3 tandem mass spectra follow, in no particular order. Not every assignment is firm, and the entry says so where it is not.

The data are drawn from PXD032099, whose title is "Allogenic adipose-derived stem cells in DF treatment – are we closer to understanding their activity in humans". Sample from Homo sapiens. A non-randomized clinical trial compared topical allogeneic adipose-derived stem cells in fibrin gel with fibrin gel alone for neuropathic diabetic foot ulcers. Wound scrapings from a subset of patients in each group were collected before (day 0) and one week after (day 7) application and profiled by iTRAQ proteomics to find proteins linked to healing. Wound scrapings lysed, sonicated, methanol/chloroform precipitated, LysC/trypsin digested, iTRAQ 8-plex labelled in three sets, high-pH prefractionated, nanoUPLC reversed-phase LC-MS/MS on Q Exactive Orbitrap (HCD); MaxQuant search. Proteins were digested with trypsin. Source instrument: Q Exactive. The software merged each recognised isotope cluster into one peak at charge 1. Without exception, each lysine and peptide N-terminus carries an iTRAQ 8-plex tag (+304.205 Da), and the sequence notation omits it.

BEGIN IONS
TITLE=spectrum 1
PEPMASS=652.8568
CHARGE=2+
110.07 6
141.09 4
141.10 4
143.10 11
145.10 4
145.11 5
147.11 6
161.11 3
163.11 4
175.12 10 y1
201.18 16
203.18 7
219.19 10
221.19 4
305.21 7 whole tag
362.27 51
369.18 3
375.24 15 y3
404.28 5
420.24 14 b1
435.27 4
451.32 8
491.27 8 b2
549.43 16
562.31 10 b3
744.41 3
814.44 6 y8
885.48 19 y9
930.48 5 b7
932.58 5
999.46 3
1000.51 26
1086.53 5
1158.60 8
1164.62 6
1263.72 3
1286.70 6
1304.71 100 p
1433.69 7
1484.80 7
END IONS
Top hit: DAAPGVDLSR [very strong]

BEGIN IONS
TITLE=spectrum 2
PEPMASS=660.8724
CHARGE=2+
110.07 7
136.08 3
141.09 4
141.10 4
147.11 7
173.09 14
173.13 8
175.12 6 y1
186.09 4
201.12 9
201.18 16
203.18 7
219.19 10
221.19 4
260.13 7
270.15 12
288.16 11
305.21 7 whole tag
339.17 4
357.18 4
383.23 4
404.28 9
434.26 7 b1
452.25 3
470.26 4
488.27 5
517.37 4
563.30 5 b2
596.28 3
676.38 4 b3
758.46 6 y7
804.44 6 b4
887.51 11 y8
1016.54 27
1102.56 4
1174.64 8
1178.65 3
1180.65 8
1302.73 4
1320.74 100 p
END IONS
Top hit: EELQITAGR [moderate]

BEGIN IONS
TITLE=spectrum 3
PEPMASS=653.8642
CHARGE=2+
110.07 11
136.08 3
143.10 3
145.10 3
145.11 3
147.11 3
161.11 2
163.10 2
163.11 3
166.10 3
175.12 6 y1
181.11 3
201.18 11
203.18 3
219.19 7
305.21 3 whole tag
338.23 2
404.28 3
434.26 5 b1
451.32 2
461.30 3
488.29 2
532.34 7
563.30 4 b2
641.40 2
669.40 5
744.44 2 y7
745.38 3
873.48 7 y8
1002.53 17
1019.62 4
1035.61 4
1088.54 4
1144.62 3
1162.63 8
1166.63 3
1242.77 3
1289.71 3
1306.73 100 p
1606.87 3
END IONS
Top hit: EELQVTAGR [weak]